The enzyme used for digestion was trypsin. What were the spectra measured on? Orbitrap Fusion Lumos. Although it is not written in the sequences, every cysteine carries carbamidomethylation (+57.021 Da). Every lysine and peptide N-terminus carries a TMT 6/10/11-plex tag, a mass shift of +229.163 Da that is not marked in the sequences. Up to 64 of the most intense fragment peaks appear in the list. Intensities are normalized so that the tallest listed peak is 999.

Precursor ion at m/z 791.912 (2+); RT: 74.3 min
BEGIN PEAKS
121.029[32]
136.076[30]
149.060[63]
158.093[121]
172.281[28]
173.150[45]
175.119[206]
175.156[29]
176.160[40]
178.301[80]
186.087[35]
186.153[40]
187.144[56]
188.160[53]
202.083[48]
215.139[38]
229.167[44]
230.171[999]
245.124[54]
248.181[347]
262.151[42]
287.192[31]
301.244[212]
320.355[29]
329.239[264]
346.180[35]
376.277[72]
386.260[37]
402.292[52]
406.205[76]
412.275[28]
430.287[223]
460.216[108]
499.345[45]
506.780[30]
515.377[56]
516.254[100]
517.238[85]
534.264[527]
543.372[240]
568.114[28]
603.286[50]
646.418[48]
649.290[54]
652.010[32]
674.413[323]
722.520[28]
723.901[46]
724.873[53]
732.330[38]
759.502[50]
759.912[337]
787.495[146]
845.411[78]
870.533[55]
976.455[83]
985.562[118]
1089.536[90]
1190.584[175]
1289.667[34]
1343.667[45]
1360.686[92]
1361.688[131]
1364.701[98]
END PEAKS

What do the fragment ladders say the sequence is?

Precursor m/z 791.912, charge 2+, neutral mass 1581.809 Da.

Reading the y ions from the C-terminus, with water plus a proton (19.018) as the start:
y1 175.119: +156.101 = R
y2 262.151: +87.032 = S
y4 406.205: +144.054 = possibly G + S
y5 534.264: +128.059 = Q
y6 649.290: +115.026 = D
Last y -> MH+ (whole peptide): 933.53 = a stretch of undetermined residues

b series read N-terminus first; origin at a proton (1.007):
b1 329.239: +328.232 = V with the terminal +229.16
b2 430.287: +101.048 = T
b3 543.372: +113.085 = L/I
b4 674.413: +131.041 = M
b5 787.495: +113.082 = L/I

Joining the ladders at b 787.495 and y 649.290: 147.04 = M(+15.99)

From these steps alone: VTLMLM(ox)DQ<144.054>SR. Any L could be I.

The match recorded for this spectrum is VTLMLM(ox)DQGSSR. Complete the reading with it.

- GS: calculated 144.053, observed 144.054
The peptide's calculated mass is 1581.806 Da.

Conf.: confident
Interpreted peaks: 175.119 y(1)+ +R, 262.151 y(2)+ +S, 406.205 y(4)+ +GS, 534.264 y(5)+ +Q, 649.290 y(6)+ +D, 329.239 b(1)+ +V, 430.287 b(2)+ +T, 543.372 b(3)+ +L, 674.413 b(4)+ +M, 787.495 b(5)+ +L, 158.093 y(1)-NH3+, 245.124 y(2)-NH3+, 516.254 y(5)-H2O+, 517.238 y(5)-NH3+, 732.330 y(7)-CH4SO+, 845.411 y(8)-CH4SO+, 976.455 y(9)-CH4SO+, 1089.536 y(10)-CH4SO+, 1190.584 y(11)-CH4SO+, 412.275 b(2)-H2O+, 870.533 b(6)-CH4SO+, 985.562 b(7)-CH4SO+, 301.244 a(1)+, 402.292 a(2)+, 515.377 a(3)+, 646.418 a(4)+, 759.502 a(5)+, 759.912 precursor-CH4SO++, 186.087 QG internal, 187.144 TL-CO internal, 215.139 TL internal, 346.180 TLM internal, 230.171 intact tag